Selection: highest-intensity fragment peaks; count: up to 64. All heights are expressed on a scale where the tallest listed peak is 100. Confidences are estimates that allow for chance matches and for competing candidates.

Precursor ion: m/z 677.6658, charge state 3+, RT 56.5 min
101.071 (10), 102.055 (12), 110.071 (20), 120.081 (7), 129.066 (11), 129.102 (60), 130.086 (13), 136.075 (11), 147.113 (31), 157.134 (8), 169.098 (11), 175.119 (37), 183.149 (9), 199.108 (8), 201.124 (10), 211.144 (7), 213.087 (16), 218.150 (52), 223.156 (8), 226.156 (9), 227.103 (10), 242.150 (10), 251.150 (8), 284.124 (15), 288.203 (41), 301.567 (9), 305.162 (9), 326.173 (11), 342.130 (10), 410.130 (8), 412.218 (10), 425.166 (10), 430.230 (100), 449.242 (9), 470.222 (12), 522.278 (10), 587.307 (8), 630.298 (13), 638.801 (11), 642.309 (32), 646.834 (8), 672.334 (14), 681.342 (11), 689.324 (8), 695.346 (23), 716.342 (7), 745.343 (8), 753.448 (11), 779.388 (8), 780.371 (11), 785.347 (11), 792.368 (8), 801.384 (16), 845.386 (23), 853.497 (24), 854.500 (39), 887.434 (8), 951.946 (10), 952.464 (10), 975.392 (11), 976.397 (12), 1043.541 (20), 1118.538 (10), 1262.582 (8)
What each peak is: y1 +K at 147.113 | y2 +A at 218.150 | y4 +PD at 430.230 | y6 +PD at 642.309 | y10 at 1118.538 | y16²⁺ at 951.946 | b2 +KP at 226.156 | b4 +ED at 470.222 | b6 +WE at 785.347 | b10²⁺ at 638.801 | b11²⁺ +I at 695.346 | b13²⁺ +PD at 801.384 | y1-H2O at 129.102 | y1-NH3 at 130.086 | y2-NH3 at 201.124 | y4-H2O at 412.218 | b3-H2O²⁺ at 169.098 | b4-NH3²⁺ at 227.103 | internal IP-CO at 183.149 | internal IP at 211.144 | internal PD at 213.087 | internal HI-CO at 223.156 | internal HI at 251.150 | internal PDA at 284.124 | internal IPD at 326.173 | internal PED at 342.130 | internal PDPD at 425.166 | internal PEHIPD at 689.324 | imm E at 102.055 | imm H at 110.071
Match: KPEDWEKPEHIPDPDAK
Certainty: 99%
Mods: none | Theoretical neutral mass: 2029.9745 Da | Intensity explained: 56% | Bond coverage: 10 of 16 | Source protein: Calreticulin (DPMN_030533, A0A9D4RI67) | Residues: 233-249 | Stretches of unproven order: E3-D4, W5-E6, P8-H10, P12-D13, P14-D15

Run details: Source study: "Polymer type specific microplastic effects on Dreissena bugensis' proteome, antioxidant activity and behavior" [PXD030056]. The origin of the sample is Dreissena rostriformis bugensis. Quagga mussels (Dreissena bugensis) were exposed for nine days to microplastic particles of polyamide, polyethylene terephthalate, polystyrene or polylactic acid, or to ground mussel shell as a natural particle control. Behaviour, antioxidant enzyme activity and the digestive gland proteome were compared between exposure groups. enzyme=trypsin. Spectra from Q Exactive HF-X.